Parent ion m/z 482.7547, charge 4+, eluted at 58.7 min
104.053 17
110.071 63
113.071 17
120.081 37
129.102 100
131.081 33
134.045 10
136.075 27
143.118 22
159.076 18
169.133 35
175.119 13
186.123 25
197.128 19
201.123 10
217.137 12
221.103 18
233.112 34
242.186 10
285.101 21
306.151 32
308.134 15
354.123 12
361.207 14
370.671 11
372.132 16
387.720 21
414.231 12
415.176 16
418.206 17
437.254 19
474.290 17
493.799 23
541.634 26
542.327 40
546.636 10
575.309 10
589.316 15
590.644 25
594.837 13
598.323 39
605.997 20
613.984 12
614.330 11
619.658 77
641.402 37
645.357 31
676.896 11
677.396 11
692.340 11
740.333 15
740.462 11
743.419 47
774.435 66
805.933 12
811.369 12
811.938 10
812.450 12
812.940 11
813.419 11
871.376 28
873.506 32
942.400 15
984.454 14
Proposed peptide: ASM(+15.99)HPVTAMLVGKDLKVD - 0.99
PTMs: oxidation on M3
Theoretical neutral mass: 1926.9907 Da
Precursor error: -0.5 ppm
Matched intensity: 56%
Backbone bonds with an ion: 15 of 17
From protein: Leukotriene A-4 hydrolase (LTA4H, P09960)
Neutral mass: 1926.990 Da
Order not shown by the fragments: P5-V6, G12-K13
Marked peaks:
104.053 17 immonium M
110.071 63 immonium H
113.071 17 n/a
120.081 37 n/a
129.102 100 n/a
131.081 33 a2
134.045 10 y1
136.075 27 n/a
143.118 22 n/a
159.076 18 b2
169.133 35 internal PV-28
175.119 13 n/a
186.123 25 internal GK
197.128 19 internal PV
201.123 10 internal VT
217.137 12 n/a
221.103 18 n/a
233.112 34 y2
242.186 10 internal LK
285.101 21 internal M(+15.99)H
306.151 32 n/a
308.134 15 n/a
354.123 12 internal SM(+15.99)H-18
361.207 14 y3
370.671 11 b7(2+)
372.132 16 internal SM(+15.99)H
387.720 21 y7(2+)
414.231 12 internal GKDL
415.176 16 n/a
418.206 17 n/a
437.254 19 y8(2+)
474.290 17 y4
493.799 23 y9(2+)
541.634 26 y15(3+)
542.327 40 n/a
546.636 10 n/a
575.309 10 n/a
589.316 15 y5
590.644 25 y16(3+)
594.837 13 y11(2+)
598.323 39 n/a
605.997 20 n/a
613.984 12 n/a
614.330 11 n/a
619.658 77 y17(3+)
641.402 37 n/a
645.357 31 y12(2+)
676.896 11 n/a
677.396 11 n/a
692.340 11 n/a
740.333 15 b7
740.462 11 n/a
743.419 47 y14(2+)
774.435 66 y7
805.933 12 n/a
811.369 12 b8
811.938 10 y15(2+)
812.450 12 n/a
812.940 11 n/a
813.419 11 n/a
871.376 28 n/a
873.506 32 y8
942.400 15 b9
984.454 14 n/a

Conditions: Taxon: Homo sapiens. Sample conditions: clinical group: acute myeloid leukemia; method: Q Exactive LC-MS/MS. Fragmentation | HCD.